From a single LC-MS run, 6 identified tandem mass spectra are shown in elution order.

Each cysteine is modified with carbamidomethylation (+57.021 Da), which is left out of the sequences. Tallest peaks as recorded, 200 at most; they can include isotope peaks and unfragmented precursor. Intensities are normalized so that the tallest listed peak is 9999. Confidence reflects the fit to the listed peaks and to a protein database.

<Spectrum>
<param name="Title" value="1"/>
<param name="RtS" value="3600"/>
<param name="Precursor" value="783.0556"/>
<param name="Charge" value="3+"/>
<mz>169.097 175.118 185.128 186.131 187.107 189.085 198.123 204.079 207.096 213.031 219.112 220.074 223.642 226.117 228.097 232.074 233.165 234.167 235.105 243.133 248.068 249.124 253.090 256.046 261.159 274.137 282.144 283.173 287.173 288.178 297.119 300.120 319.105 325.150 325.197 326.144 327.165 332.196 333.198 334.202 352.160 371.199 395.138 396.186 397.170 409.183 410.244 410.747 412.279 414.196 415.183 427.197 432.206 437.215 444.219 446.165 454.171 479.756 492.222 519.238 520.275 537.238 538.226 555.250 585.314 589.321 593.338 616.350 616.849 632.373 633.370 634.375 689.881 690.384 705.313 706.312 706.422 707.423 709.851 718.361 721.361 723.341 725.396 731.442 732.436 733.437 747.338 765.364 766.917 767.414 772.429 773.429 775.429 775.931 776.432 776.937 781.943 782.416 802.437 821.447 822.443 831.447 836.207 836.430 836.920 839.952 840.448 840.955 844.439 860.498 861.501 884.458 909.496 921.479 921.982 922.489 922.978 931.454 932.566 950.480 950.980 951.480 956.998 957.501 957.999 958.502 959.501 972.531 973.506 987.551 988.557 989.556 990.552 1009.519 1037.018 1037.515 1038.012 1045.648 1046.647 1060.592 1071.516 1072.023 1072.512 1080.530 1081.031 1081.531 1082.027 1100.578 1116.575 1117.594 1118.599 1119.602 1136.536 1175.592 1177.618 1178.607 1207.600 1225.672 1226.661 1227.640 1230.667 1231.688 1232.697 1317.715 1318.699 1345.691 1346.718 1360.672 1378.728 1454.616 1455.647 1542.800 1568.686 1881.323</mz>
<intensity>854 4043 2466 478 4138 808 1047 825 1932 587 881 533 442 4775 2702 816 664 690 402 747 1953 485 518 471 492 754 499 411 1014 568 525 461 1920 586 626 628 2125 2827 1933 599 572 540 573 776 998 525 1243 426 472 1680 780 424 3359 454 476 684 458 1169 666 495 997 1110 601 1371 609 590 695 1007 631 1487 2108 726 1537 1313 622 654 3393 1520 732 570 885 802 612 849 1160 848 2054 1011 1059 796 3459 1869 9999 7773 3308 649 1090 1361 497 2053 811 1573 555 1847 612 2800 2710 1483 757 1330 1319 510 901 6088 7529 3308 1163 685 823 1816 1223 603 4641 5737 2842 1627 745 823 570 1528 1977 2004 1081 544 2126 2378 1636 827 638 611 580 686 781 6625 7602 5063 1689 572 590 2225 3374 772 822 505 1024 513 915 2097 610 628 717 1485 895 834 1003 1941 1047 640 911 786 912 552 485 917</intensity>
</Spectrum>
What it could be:
* SVSCAYEPARPAVHDISFLAR via the M+1 peak (very high)
Molecular formula: C103H160N30O31S
Taxon: Nitrospira moscoviensis
Annotation: y1 +R 175.118, y5 593.338, y6 +I 706.422, y7 +D 821.447, y8^2+ +H 479.756, y11 +PAV 1225.672, y14^2+ +PAR 775.429, y15^2+ +E 839.952, y16^2+ +Y 921.479, y17^2+ +A 956.998, y18^2+ +C 1037.018, y19^2+ +S 1080.530, b2 +SV 187.107, b3 +S 274.137, y14-NH3^2+ 766.917, y19-H2O^2+ 1071.516, b2-H2O 169.097, int(SCA) 319.105, int(PAR) 325.197, int(FLA) 332.196, int(VHD) 352.160, int(CAY) 395.138, y6 isotope 707.423, y14-NH3^2+ isotope 767.414, y14^2+ isotope 775.931, y14^2+ 2nd isotope 776.432, y14^2+ 3rd isotope 776.937, y15^2+ isotope 840.448, y15^2+ 2nd isotope 840.955, y16^2+ isotope 921.982, y16^2+ 2nd isotope 922.489, y17^2+ isotope 957.501, y17^2+ 2nd isotope 957.999, y17^2+ 3rd isotope 958.502, y18^2+ isotope 1037.515, y18^2+ 2nd isotope 1038.012, y19-H2O^2+ isotope 1072.023, y19^2+ isotope 1081.031, y19^2+ 2nd isotope 1081.531, y19^2+ 3rd isotope 1082.027

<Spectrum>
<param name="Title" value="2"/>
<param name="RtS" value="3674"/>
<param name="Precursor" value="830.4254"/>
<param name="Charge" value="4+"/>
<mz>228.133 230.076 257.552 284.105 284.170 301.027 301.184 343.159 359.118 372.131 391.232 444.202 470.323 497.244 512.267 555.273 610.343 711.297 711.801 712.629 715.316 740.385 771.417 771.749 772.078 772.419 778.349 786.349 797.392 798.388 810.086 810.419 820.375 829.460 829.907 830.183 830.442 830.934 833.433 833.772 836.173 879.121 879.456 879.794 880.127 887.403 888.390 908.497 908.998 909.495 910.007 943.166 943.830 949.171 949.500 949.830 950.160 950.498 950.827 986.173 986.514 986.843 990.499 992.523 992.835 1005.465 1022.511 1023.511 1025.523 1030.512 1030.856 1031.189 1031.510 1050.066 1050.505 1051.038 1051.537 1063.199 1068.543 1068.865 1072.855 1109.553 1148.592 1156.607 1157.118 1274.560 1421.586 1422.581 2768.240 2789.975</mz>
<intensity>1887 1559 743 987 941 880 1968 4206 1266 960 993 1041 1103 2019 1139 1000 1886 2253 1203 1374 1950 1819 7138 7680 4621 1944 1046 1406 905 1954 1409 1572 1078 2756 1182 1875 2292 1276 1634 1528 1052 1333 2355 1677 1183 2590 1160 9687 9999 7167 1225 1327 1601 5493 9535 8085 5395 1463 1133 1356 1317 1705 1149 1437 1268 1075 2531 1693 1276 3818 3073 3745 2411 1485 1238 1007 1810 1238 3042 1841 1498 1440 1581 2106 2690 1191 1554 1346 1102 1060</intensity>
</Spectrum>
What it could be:
* LNDEPIHAN(+0.98)GRPADARPVIAVSPWEQHLGR via the M+2 peak (high)
Molecular formula: C145H226N46O44
Taxon: Nitrospira moscoviensis
Annotation: y5 610.343, y8 +PWE 1022.511, y9 +S 1109.553, y9^2+ 555.273, y16^2+ 908.497, y19^2+ +PAD 1050.066, y21^2+ +GR 1156.607, y21^3+ 771.417, y23^3+ +AN(+0.98) 833.433, y24^3+ +H 879.121, y26^3+ +PI 949.171, y28^3+ +DE 1030.512, y29^3+ +N 1068.543, b2 +LN 228.133, b3 +D 343.159, b9 1005.465, y18-H2O^2+ 992.523, b15-NH3^2+ 778.349, int(ND) 230.076, int(NDE) 359.118, y21^3+ isotope 771.749, y21^3+ 2nd isotope 772.078, y21^3+ 3rd isotope 772.419, y23^3+ isotope 833.772, y24^3+ isotope 879.456, y24^3+ 2nd isotope 879.794, y24^3+ 3rd isotope 880.127, y16^2+ isotope 908.998, y16^2+ 2nd isotope 909.495, y26^3+ isotope 949.500, y26^3+ 2nd isotope 949.830, y26^3+ 3rd isotope 950.160, y8 isotope 1023.511, y21^2+ isotope 1157.118

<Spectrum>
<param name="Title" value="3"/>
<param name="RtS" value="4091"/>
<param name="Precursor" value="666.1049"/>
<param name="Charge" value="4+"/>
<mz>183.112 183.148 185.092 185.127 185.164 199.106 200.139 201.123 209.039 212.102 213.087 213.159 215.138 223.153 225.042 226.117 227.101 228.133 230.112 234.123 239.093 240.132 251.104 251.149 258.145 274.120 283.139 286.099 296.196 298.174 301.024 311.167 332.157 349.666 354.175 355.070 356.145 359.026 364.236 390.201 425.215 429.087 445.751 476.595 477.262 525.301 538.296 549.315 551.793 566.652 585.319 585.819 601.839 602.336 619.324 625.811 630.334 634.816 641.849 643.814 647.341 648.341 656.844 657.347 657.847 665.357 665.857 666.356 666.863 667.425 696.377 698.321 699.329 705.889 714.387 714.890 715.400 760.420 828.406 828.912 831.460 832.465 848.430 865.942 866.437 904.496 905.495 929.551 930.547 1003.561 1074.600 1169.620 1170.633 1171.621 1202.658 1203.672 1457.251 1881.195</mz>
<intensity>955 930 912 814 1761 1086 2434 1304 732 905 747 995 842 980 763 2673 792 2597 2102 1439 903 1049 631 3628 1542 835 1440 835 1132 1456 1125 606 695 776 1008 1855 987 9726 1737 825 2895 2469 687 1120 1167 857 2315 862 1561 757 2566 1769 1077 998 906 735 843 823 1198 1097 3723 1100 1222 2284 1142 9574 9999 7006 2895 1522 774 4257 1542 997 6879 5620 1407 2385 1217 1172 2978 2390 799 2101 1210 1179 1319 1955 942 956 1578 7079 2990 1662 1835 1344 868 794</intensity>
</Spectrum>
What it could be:
* KEFEILAVSTDPQGAAVTRPFQQK via the M+1 peak (high)
Molecular formula: C119H190N32O37
Taxon: Nitrospira moscoviensis
Annotation: y7 904.496, y8 +V 1003.561, y9 +A 1074.600, y11 +GA 1202.658, y11^2+ 601.839, y13^2+ +PQ 714.387, y13^3+ 476.595, y16^2+ +STD 865.942, b2 +KE 258.145, b5 +FEI 647.341, b6 +L 760.420, b7 +A 831.460, y12-NH3^2+ 657.347, b2-H2O 240.132, b12-H2O^2+ 656.844, prec^4+ 665.857, int(PQG) 283.139, int(PQGA) 354.175, int(FEI) 390.201, int(PQGAA) 425.215, y11^2+ isotope 602.336, b5 isotope 648.341, y12-NH3^2+ isotope 657.847, y13^2+ isotope 714.890, b7 isotope 832.465, y16^2+ isotope 866.437, y7 isotope 905.495

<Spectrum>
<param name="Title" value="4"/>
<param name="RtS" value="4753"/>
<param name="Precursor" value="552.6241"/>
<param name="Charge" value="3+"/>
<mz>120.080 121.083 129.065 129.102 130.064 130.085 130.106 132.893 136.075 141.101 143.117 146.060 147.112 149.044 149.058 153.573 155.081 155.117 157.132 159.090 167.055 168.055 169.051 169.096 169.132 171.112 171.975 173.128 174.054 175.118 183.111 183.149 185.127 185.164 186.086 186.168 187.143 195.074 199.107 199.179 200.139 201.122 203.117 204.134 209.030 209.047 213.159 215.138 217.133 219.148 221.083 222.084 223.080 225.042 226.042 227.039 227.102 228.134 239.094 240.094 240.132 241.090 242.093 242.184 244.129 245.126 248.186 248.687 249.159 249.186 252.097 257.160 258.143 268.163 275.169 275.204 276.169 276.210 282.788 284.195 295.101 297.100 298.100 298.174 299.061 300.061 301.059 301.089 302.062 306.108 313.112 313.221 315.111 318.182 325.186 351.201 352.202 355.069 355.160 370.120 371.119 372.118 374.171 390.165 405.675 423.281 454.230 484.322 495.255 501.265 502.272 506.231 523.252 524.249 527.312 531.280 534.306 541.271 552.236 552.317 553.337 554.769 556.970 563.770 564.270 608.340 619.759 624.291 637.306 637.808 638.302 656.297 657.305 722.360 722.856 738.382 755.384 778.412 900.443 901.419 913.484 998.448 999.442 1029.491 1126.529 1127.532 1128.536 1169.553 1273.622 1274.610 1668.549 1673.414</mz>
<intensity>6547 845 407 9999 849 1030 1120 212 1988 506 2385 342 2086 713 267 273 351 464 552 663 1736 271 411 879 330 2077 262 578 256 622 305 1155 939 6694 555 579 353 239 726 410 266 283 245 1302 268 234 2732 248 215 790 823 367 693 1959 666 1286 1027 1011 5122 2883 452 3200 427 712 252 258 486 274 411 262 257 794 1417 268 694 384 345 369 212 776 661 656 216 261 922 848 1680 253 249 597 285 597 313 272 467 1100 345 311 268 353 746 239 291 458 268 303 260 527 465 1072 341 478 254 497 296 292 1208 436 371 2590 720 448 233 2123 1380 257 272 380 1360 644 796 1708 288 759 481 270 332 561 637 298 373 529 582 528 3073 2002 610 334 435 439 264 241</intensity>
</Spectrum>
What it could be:
* VLAVFPEYLTPEQK plus a sodium ion in place of a proton (+21.982 Da), site not determined (high)
Taxon: Nitrospira moscoviensis
Annotation: y1 +K 147.112, y2 +Q 275.169, y4 +PE(+21.98) 523.252, y5 +T 624.291, y7 +YL 900.443, y8 +E 1029.491, y9 +P 1126.529, y9^2+ 563.770, y10 +F 1273.622, y10^2+ 637.306, y12^2+ +AV 722.360, b2 +VL 213.159, b3 +A 284.195, y1-H2O 129.102, y1-NH3 130.085, y2-H2O 257.160, y2-NH3 258.143, y8-H2O^2+ 506.231, y9-H2O^2+ 554.769, a2 185.164, int(AVF) 318.182, int(FPE) 374.171, int(PEY) 390.165, Imm-F 120.080, Imm-Y 136.075, Imm-F isotope 121.083, y1-H2O isotope 130.106, a2 isotope 186.168, y9^2+ isotope 564.270, y10^2+ isotope 637.808, y12^2+ isotope 722.856, y9 isotope 1127.532, y9 2nd isotope 1128.536

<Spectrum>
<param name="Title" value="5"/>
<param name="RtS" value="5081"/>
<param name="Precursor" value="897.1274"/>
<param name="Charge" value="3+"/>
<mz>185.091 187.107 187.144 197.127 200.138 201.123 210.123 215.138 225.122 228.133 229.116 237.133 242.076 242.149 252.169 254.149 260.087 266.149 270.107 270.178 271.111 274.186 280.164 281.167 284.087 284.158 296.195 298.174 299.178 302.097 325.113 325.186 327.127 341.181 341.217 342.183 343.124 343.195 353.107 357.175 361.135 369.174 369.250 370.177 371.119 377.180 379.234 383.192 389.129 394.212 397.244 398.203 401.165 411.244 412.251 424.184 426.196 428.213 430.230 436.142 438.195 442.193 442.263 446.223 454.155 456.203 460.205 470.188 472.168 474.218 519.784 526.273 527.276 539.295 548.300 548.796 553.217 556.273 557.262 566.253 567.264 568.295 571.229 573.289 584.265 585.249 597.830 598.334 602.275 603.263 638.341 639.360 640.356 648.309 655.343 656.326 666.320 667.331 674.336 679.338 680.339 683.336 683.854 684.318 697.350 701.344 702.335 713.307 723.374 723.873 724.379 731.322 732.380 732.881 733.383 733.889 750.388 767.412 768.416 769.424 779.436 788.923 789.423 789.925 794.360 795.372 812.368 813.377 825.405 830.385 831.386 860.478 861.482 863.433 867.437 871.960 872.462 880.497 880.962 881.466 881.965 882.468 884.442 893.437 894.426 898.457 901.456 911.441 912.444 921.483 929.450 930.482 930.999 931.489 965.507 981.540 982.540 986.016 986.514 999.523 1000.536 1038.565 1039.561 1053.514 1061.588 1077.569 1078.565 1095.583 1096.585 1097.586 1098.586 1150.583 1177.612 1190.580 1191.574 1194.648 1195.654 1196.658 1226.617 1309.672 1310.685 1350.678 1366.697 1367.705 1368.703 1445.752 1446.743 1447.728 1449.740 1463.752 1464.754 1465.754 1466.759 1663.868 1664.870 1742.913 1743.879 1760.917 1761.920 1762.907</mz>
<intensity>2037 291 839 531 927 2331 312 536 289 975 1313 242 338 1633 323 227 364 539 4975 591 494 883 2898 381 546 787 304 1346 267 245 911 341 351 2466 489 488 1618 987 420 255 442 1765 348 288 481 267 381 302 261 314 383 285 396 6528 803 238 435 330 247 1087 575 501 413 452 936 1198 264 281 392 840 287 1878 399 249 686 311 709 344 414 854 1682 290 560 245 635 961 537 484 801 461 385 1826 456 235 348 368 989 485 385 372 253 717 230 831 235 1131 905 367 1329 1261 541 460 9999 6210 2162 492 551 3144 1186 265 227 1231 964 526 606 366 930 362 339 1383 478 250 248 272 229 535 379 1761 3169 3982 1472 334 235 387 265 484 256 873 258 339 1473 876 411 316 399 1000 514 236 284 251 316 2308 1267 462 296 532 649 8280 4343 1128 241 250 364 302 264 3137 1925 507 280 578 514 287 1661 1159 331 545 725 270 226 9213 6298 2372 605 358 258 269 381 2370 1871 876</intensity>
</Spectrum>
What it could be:
* VEN(+0.98)GSTIQVPSLPGDVGGTIQLDHVR (high)
Molecular formula: C115H189N33O41
Taxon: Nitrospira moscoviensis
Annotation: y2 +VR 274.186, y3 +H 411.244, y4 +D 526.273, y5 +L 639.360, y6 +Q 767.412, y7 +I 880.497, y8 +T 981.540, y9 +G 1038.565, y9^2+ 519.784, y10 +G 1095.583, y10^2+ 548.300, y11 +V 1194.648, y11^2+ 597.830, y12 +D 1309.672, y12^2+ 655.343, y13 +G 1366.697, y13^2+ 683.854, y14 +P 1463.752, y14^2+ 732.380, y15^2+ +L 788.923, y16 +S 1663.868, y17 +P 1760.917, y17^2+ 880.962, b2 +VE 229.116, b4 +N(+0.98)G 401.165, b7 +STI 702.335, b8 +Q 830.385, b9 +V 929.450, b12 +PSL 1226.617, y3-NH3 394.212, y6-NH3 750.388, y10-H2O 1077.569, y10-NH3 1078.565, y10-H2O^2+ 539.295, y14-H2O 1445.752, y14-NH3 1446.743, y14-H2O^2+ 723.374, y17-H2O 1742.913, y17-NH3 1743.879, y17-H2O^2+ 871.960, y18-H2O^2+ 921.483, y19-NH3^2+ 986.016, b5-H2O 470.188, b6-H2O 571.229, b7-H2O 684.318, b8-H2O 812.368, b9-H2O 911.441, a2 201.123, a7 674.336, a9 901.456, int(PS) 185.091, int(TI-CO) 187.144, int(VP) 197.127, int(QV-CO) 200.138, int(TI) 215.138, int(QV) 228.133, int(HV) 237.133, int(N(+0.98)GS-H2O) 242.076, int(IQ) 242.149, int(N(+0.98)GS) 260.087, int(VPS-H2O) 266.149, int(PGD) 270.107, int(PSL-H2O) 280.164, int(EN(+0.98)G-H2O) 284.087, int(VPS) 284.158, int(PSL) 298.174, int(EN(+0.98)G) 302.097, int(QVP) 325.186, int(IQV) 341.217, int(TIQ) 343.195, int(QLD) 357.175, int(N(+0.98)GST) 361.135, int(PGDV) 369.174, int(LPGD) 383.192, int(EN(+0.98)GS) 389.129, int(VPSL) 397.244, int(PGDVG) 426.196, int(STIQ) 430.230, int(TIQV) 442.263, int(PGD) isotope 271.111, int(PSL-H2O) isotope 281.167, int(PSL) isotope 299.178, int(PGDV) isotope 370.177, y3 isotope 412.251, y4 isotope 527.276, y11^2+ isotope 598.334, y14-H2O^2+ isotope 723.873, y14-H2O^2+ 2nd isotope 724.379, y14^2+ isotope 732.881, y14^2+ 2nd isotope 733.383, y14^2+ 3rd isotope 733.889, y6 isotope 768.416, y6 2nd isotope 769.424, y15^2+ isotope 789.423, y15^2+ 2nd isotope 789.925, b8-H2O isotope 813.377, b8 isotope 831.386, y17-H2O^2+ isotope 872.462, y17^2+ isotope 881.466, y17^2+ 2nd isotope 881.965, y17^2+ 3rd isotope 882.468, b9-H2O isotope 912.444, y8 isotope 982.540, y19-NH3^2+ isotope 986.514, y9 isotope 1039.561, y10 isotope 1096.585, y10 2nd isotope 1097.586, y10 3rd isotope 1098.586, y11 isotope 1195.654, y11 2nd isotope 1196.658, y12 isotope 1310.685, y13 isotope 1367.705, y13 2nd isotope 1368.703, y14 isotope 1464.754, y14 2nd isotope 1465.754, y14 3rd isotope 1466.759, y16 isotope 1664.870, y17 isotope 1761.920

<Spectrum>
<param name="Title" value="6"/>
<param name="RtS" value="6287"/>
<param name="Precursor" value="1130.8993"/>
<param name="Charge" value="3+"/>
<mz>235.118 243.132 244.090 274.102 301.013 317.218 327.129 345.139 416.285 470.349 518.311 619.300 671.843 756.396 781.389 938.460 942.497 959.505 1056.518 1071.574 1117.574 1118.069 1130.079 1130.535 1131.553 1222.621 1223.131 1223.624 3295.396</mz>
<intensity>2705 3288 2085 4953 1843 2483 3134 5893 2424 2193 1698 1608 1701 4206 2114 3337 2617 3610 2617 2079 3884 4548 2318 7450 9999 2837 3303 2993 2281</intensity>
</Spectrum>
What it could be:
* TDGALEADTAPLPHLAVSASEHFVADVEEVLGK via the M+2 peak (high)
Molecular formula: C149H234N38O52
Taxon: Nitrospira moscoviensis
Annotation: y3 +LGK 317.218, y4 +V 416.285, y9 959.505, y12^2+ +HFV 671.843, y21^2+ 1117.574, y23^2+ +PL 1222.621, b3 +TDG 274.102, b4 +A 345.139, b4-H2O 327.129, int(PH) 235.118, int(LE) 243.132, int(DGA) 244.090, y21^2+ isotope 1118.069, y23^2+ isotope 1223.131, y23^2+ 2nd isotope 1223.624

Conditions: organism=Nitrospira moscoviensis. Sample details: run type: fraction series; strain: M-1; genome: NZ_CP011801.1; material: cells; medium: NOB mineral salts medium with nitrite; setting: membrane bioreactor, steady state; extract: soluble protein fraction, high pH reversed-phase fractionated; fraction: high pH fraction 6. Peptides were generated by digestion with trypsin. Data acquired on Q Exactive.